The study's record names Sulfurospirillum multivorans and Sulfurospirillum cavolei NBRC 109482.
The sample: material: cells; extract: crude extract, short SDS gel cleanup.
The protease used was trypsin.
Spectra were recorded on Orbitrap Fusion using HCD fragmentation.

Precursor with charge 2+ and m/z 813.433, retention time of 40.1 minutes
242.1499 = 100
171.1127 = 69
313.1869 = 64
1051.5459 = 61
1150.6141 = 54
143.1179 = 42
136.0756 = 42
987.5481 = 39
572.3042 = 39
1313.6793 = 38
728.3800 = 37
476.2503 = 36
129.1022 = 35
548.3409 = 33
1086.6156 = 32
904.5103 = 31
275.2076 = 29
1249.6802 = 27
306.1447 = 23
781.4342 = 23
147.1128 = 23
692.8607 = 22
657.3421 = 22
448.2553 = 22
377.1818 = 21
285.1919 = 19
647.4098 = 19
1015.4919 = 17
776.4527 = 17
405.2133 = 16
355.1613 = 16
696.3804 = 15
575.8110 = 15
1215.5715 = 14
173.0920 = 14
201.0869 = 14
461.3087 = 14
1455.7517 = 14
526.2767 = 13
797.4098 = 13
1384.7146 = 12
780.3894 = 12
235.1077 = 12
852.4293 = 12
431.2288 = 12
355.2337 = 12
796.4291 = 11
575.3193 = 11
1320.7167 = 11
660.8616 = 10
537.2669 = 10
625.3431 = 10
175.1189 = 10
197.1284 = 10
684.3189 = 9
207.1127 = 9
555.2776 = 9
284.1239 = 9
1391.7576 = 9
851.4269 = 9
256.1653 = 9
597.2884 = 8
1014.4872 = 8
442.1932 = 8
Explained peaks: y1 +K = 147.11; y2 +K = 275.21; y4 +SV = 461.31; y5 +S = 548.34; y6 +V = 647.41; y7 +E = 776.45; y8 +Q = 904.51; y9 +M[Oxidation] = 1051.55; y9^2+ = 526.28; y10 +V = 1150.61; y10^2+ = 575.81; y11 +Y = 1313.68; y11^2+ = 657.34; y12 +A = 1384.71; y12^2+ = 692.86; y13 +A = 1455.75; y13^2+ = 728.38; b2 +AV = 171.11; b3 +A = 242.15; b4 +A = 313.19; b5 +Y = 476.25; b6 +V = 575.32; y1-18 = 129.10; y9-64 = 987.55; y10-64 = 1086.62; y11-64 = 1249.68; y11-64^2+ = 625.34; y12-64 = 1320.72; y12-64^2+ = 660.86; y13-64 = 1391.76; y13-64^2+ = 696.38; a2 = 143.12; a4 = 285.19; a5 = 448.26; p-64^2+ = 781.43; AY-28 internal = 207.11; AY internal = 235.11; AAY internal = 306.14; VAAY internal = 405.21; Imm-Y = 136.08
Suggested sequence: AVAAYVM[Oxidation]QEVSSVKK
Confidence in the match: secure
Chemical formula: C71H120N18O23S
Calculated mass: 1624.8494 Da
Bonds covered: 12 of 14
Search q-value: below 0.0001
From protein: Cytochrome c oxidase subunit III (ccoP, A0AA86DZ22)
Observed mass: 1624.851 Da